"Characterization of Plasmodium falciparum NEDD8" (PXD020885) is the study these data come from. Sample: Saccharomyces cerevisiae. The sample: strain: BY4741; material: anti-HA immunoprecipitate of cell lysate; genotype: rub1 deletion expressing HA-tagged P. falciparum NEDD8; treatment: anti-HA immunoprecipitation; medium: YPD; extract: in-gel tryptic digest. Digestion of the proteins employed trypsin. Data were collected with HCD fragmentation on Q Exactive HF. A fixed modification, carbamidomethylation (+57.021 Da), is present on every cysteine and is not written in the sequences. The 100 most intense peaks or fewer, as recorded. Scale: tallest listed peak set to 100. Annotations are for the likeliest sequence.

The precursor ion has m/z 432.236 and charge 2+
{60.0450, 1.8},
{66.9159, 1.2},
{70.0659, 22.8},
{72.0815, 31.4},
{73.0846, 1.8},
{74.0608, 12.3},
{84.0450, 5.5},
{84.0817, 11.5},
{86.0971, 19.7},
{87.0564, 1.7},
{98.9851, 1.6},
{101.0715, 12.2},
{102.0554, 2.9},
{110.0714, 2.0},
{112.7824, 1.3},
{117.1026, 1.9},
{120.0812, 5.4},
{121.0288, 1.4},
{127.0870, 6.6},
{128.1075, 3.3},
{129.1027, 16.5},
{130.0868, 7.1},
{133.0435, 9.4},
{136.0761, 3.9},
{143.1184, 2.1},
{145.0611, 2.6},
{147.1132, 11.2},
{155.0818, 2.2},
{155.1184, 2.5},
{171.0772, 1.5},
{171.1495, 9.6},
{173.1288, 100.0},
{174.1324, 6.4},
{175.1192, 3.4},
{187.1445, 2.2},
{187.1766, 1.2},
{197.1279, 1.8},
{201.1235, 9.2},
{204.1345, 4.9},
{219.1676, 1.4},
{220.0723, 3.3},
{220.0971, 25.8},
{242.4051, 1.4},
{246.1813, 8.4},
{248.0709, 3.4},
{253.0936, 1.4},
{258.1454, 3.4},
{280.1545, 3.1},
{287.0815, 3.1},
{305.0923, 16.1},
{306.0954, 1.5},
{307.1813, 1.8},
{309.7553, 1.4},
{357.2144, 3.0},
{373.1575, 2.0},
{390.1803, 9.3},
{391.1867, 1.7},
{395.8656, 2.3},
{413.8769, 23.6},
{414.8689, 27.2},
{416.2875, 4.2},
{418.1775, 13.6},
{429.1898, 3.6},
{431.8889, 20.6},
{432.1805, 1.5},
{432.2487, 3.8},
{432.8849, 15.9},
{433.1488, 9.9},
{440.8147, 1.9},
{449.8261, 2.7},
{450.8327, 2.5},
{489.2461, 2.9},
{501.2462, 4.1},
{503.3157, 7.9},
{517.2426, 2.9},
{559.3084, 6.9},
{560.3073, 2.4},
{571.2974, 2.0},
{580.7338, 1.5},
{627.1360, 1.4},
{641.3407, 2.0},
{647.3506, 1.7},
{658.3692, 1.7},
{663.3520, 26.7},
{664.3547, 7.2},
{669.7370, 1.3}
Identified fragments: 147.1132: y1 +K | 246.1813: y2 +V | 416.2875: y4 +GL | 503.3157: y5 +S | 663.3520: y6 +C | 201.1235: b2 +TV | 129.1027: y1-H2O | 130.0868: y1-NH3 | 74.0608: a1 | 173.1288: a2 | 145.0611: SG internal | 248.0709: CS internal | 258.1454: SGL internal | 287.0815: CSG-H2O internal | 305.0923: CSG internal | 357.2144: SGLV internal | 418.1775: CSGL internal | 60.0450: imm. S | 72.0815: imm. V | 84.0817: imm. K-NH3 | 86.0971: imm. L/I | 133.0435: imm. C(cam) | 73.0846: imm. V 13C | 174.1324: a2 13C | 306.0954: CSG internal 13C | 664.3547: y6 13C
Leading candidate: TVCSGLVK
Posterior probability: 0.98
Other contenders: none in contention
Modifications: only the fixed ones; Formula: C36H66N10O12S; Theoretical neutral mass: 862.4582 Da; Matched intensity: 53%; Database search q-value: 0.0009; Protein match: tRNA-aminoacylation cofactor ARC1 (ARC1, P46672)